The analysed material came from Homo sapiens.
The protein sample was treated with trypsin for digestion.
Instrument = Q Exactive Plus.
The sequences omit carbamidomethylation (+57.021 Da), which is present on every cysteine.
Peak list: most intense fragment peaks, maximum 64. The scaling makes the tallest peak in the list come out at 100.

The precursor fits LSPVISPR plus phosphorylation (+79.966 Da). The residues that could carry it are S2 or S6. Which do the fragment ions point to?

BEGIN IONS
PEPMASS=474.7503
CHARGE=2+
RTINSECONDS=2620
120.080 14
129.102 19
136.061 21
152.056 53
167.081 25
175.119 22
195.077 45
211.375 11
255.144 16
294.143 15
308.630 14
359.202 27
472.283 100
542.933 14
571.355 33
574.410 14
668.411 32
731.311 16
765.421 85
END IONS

Placement on S2 fits y4 at 472.283, y5 at 571.355 and y6 at 668.411; placement on S6 does not. Assigned site S2: LS[Phospho]PVISPR.

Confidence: firm
Peak assignments: 175.119 (y1), 255.144 (y2-NH3), 359.202 (y3), 472.283 (y4), 571.355 (y5), 668.411 (y6)